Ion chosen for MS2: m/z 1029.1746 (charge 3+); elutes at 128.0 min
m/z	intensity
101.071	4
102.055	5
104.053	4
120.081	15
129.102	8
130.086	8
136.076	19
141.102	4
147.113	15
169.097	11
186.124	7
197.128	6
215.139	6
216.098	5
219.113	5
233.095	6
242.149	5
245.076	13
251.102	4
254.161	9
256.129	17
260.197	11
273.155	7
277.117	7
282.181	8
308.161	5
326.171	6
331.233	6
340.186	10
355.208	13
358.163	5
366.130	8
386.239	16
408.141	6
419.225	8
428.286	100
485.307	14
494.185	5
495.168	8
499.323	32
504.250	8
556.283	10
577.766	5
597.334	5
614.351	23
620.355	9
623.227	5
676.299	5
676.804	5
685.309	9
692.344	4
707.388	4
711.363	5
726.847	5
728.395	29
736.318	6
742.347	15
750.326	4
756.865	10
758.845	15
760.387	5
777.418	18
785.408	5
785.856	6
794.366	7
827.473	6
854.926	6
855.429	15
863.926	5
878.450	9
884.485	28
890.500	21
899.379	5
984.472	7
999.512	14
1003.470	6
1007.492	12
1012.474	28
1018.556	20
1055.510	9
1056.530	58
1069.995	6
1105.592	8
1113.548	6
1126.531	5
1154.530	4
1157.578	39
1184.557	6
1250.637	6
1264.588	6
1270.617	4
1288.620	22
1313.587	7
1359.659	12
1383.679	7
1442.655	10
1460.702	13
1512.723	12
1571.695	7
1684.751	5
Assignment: SK(cam)IVEYLQSYDEITAMTGDGVNDAPALK
Reliability: 0.55
Competing matches: (cam)-SKIVEYLQSYDEITAMTGDGVNDAPALK, 0.15
Measured neutral mass: 3084.502 Da
Fragment ions, taking the likeliest candidate: 101.07 is immonium Q, 102.06 is immonium E, 104.05 is immonium M, 129.10 is y1-H2O, 130.09 is y1-NH3, 136.08 is immonium Y, 141.10 is int(AP-CO), 147.11 is y1, 169.10 is int(AP), 197.13 is int(IT-H2O), 215.14 is int(IT), 216.10 is int(QS), 233.10 is int(MT), 242.15 is int(LQ), 245.08 is int(DE), 251.10 is int(SY), 256.13 is b2-NH3, 260.20 is y2, 273.16 is b2, 282.18 is int(PAL), 331.23 is y3, 358.16 is int(DEI), 366.13 is int(SYD), 386.24 is b3, 408.14 is int(YDE), 428.29 is y4, 485.31 is b4, 494.19 is int(QSYD), 499.32 is y5, 614.35 is b5, 692.34 is b11++, 711.36 is y7-NH3, 728.40 is y7, 756.87 is b12++, 760.39 is b6-NH3, 777.42 is b6, 854.93 is b14-H2O++, 863.93 is b14++, 884.49 is y9, 890.50 is b7, 999.51 is y10, 1018.56 is b8, 1056.53 is y11, 1105.59 is b9, 1157.58 is y12, 1250.64 is b10-H2O, 1270.62 is y13-H2O, 1288.62 is y13, 1359.66 is y14, 1383.68 is b11, 1460.70 is y15, 1512.72 is b12

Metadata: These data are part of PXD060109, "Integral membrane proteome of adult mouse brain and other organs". The biological material was derived from Mus musculus. Experimental condition: genotype: wild type; material: skeletal muscle; extract: integral membrane fraction (carbonate-extracted); time: adult. Cleavage enzyme: trypsin.